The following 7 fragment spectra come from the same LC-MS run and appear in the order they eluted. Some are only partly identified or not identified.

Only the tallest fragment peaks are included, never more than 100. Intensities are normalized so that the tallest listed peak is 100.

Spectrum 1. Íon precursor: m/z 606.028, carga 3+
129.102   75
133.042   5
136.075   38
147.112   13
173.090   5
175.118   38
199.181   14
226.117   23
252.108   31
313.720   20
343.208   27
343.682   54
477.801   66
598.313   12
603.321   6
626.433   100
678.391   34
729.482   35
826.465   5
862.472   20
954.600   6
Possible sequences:
#1 KIHEGLPSPQALTLALK	90%
Calculated monoisotopic mass: 1815.0618 Da; Taxon: Pseudomonas putida; Order not fixed by the main ion series: K1-L6, P7-S8, P9-Q10, A11-L16
Labelled peaks: 129.102 y1-H2O, 147.112 y1, 477.801 y9(2+), 678.391 b6, 729.482 y7, 862.472 b8, 954.600 y9

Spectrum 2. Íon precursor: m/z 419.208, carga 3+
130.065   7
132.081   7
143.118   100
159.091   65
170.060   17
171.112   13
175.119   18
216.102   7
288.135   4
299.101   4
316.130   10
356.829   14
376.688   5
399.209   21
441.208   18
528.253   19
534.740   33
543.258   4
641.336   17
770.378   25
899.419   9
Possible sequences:
#1 GLWEELESHR	99%
Calculated monoisotopic mass: 1254.5993 Da; Taxon: Pseudomonas putida; Order not fixed by the main ion series: G1-L2, S8-H9
Labelled peaks: 143.118 a2, 159.091 W immonium, 171.112 b2, 175.119 y1, 288.135 int. WE-CO, 316.130 int. WE, 376.688 y6-H2O(2+), 399.209 y3, 441.208 y7-H2O(2+), 528.253 y4, 534.740 y8-NH3(2+), 543.258 y8(2+), 641.336 y5, 770.378 y6, 899.419 y7

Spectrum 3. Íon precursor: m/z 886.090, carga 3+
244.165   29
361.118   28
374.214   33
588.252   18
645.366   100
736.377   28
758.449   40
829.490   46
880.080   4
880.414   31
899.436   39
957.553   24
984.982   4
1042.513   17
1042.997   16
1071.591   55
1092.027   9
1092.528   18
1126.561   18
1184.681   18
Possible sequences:
#1 MNDLVDGC[+57.0215]RVEGAINLYGNNIYR	90%
Calculated monoisotopic mass: 2655.2534 Da; Taxon: Pseudomonas putida; Order not fixed by the main ion series: M1-D3, G7-I14, N15-L16, G18-R23
Labelled peaks: 361.118 b3, 736.377 y6, 880.080 precursor-H2O(3+), 880.414 precursor-NH3(3+), 899.436 y7, 984.982 y17(2+), 1042.513 y18(2+), 1092.027 y19(2+), 1092.528 y19(2+) isotope, 1126.561 y9
Probable second peptide in the scan: ITDEELNQAIGTIAQR (2+, m/z 886.46): 374.214 y3, 588.252 b5, 645.366 y6, 758.449 y7, 829.490 y8, 957.553 y9, 1071.591 y10, 1184.681 y11

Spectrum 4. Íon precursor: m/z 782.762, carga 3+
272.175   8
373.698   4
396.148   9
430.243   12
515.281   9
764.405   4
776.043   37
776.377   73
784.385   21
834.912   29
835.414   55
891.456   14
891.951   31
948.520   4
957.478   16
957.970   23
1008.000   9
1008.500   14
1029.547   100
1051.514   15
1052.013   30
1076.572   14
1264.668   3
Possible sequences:
#1 HLINAQSLAQLQPGAMLINTGR	60%
#2 none of these	40%
Labelled peaks: 373.698 b7-H2O(2+), 430.243 b8-H2O(2+), 515.281 y10(2+), 764.405 b7, 948.520 b9, 1029.547 y10, 1076.572 b10

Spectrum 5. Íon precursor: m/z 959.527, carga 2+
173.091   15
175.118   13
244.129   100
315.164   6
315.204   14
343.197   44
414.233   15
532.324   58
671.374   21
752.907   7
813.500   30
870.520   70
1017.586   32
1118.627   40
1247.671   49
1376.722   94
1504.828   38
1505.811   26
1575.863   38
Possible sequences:
#1 TAAVAKEETFGPLAPLFR	99%
Calculated monoisotopic mass: 1917.0360 Da; Taxon: Pseudomonas putida; Order not fixed by the main ion series: T1-A2, P12-A14, P15-F17
Labelled peaks: 173.091 b2, 175.118 y1, 244.129 b3, 315.204 a4, 343.197 b4, 414.233 b5, 532.324 y4, 671.374 b7, 752.907 y13(2+), 813.500 y7, 870.520 y8, 1017.586 y9, 1118.627 y10, 1247.671 y11, 1376.722 y12, 1504.828 y13, 1575.863 y14

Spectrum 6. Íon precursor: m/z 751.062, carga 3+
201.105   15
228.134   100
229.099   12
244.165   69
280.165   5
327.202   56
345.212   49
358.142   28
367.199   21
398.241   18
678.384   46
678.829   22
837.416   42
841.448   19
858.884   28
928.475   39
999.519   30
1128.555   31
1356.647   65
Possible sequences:
#1 LNVAPSISLPMEASYGYITPK	99%
Calculated monoisotopic mass: 2250.1606 Da; Taxon: Pseudomonas putida; Order not fixed by the main ion series: L1-N2, P5-L9, P10-M11, G16-I18, P20-K21
Labelled peaks: 201.105 int. PM-CO, 228.134 b2, 229.099 int. PM, 244.165 y2, 327.202 b3, 345.212 y3, 358.142 int. PME, 398.241 b4, 678.384 y6, 678.829 y12(2+), 841.448 y7, 928.475 y8, 999.519 y9, 1128.555 y10, 1356.647 y12

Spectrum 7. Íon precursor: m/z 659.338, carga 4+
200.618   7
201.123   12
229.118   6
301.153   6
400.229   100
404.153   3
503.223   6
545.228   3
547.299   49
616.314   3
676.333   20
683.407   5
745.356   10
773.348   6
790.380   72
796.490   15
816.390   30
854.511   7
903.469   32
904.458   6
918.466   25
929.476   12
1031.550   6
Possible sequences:
#1 ATQMALEAIQILGGNGYINEFPAGR	90%
Calculated monoisotopic mass: 2633.3272 Da; Taxon: Pseudomonas putida; Order not fixed by the main ion series: A1-Q3, M4-A5, Q10-Y17, P22-R25
Labelled peaks: 200.618 y4(2+), 301.153 b3, 400.229 y4, 503.223 b5, 547.299 y5, 616.314 b6, 676.333 y6, 745.356 b7, 773.348 y7-NH3, 790.380 y7, 816.390 b8, 903.469 y8, 929.476 b9
Probable second peptide in the scan: DIVKLNIFLTDLSHFAK (3+, m/z 658.71): 229.118 b2, 683.407 b6, 796.490 b7, 918.466 y8, 1031.550 y9

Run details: Sample from Pseudomonas putida KT2440. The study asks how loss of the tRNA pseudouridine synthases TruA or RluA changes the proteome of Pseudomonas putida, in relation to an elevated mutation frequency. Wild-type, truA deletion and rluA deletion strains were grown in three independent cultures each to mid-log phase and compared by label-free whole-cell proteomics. Conditions of this sample: strain: PaW85 (KT2440 isogenic); material: whole cells; genotype: truA deletion; medium: M9 glucose + casamino acids; time: mid-log phase. Enzymatic digestion was performed using trypsin. The mass spectrometer used for acquisition was LTQ Orbitrap XL.